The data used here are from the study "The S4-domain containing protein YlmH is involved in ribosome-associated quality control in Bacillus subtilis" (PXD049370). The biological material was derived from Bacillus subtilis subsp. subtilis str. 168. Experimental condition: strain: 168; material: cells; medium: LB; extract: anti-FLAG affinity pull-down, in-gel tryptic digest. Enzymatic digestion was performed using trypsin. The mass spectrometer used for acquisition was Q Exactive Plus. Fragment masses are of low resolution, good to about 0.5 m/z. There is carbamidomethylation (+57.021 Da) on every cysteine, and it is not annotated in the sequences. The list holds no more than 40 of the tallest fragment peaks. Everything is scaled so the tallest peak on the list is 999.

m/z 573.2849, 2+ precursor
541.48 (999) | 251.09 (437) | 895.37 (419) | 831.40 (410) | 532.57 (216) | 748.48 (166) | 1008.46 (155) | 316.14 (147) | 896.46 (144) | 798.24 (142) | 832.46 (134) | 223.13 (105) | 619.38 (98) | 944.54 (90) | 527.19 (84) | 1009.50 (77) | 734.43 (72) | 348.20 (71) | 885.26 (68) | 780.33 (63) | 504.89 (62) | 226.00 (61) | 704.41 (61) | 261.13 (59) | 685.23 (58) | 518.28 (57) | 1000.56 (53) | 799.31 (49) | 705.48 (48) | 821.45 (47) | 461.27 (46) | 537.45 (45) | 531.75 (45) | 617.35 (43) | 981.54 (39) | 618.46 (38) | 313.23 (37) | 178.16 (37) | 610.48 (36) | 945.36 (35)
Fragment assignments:
261.13: y_2 +NK
348.20: y_3 +S
461.27: y_4 +L
518.28: y_5 +G
619.38: y_6 +T
748.48: y_7 +E
895.37: y_8 +M(+15.99)
1008.46: y_9 +L
504.89: y_9++
251.09: b_2 +HL
527.19: b_4 +M(+15.99)E
685.23: b_6 +TG
798.24: b_7 +L
885.26: b_8 +S
780.33: b_7-H2O
981.54: b_9-H2O
223.13: a_2
799.31: b_7 13C
896.46: y_8 13C
1009.50: y_9 13C
Proposed peptide: HLM(+15.99)ETGLSNK
Conf.: secure
PTMs: oxidation on M3
Formula: C47H80N14O17S
Theoretical neutral mass: 1144.5547 Da
Precursor error: +0.5 ppm
Share of listed intensity explained: 47%
Protein match: ICEBs1 integrase (int, P96629)
Location: 117-126
Species: Bacillus subtilis
Observed mass: 1144.555 Da